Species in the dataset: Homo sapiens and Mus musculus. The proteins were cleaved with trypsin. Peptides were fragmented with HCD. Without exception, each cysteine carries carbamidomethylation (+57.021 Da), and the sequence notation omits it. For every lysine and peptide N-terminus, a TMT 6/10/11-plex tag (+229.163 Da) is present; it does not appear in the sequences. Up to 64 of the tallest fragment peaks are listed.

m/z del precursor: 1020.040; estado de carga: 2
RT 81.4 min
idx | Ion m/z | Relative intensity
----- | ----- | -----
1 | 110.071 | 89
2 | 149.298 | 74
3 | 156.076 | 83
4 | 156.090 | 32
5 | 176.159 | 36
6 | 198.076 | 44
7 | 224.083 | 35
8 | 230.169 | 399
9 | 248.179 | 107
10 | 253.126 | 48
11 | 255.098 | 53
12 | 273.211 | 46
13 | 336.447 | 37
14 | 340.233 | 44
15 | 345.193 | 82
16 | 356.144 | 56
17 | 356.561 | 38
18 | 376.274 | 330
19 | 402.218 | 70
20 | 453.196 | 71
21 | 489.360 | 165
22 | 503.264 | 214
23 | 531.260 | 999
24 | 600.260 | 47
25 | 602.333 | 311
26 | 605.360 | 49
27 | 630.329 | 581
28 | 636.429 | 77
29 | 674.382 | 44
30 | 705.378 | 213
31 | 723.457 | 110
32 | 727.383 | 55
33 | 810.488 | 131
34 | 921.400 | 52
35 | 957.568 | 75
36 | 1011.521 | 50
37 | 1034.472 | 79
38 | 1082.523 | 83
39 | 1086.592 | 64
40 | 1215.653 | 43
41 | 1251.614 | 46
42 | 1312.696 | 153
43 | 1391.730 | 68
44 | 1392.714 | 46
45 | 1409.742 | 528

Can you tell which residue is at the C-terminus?
K, that is, lysine.

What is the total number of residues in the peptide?
14 residues.

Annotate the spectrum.
y(1) = 376.274; y(2) = 489.360; y(3) = 636.429; y(4) = 723.457; y(5) = 810.488; y(6) = 957.568; y(7) = 1086.592; y(8) = 1215.653; y(9) = 1312.696; y(10) = 1409.742; y(10)++ = 705.378; b(1) = 345.193; b(2) = 402.218; b(3) = 531.260; b(4) = 630.329; b(5) = 727.383; b(8) = 1082.523; y(10)-H2O = 1391.730; y(10)-NH3 = 1392.714; a(3) = 503.264; a(4) = 602.333; p-NH3++ = 1011.521; int. PEE = 356.144; int. PPEE = 453.196; whole tag = 230.169

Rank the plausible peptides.
1) DGEVPPEEFSSFIK | 0.99

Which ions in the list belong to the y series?
y1, y2, y3, y4, y5, y6, y7, y8, y9 and y10.

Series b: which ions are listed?
b1, b2, b3, b4, b5 and b8.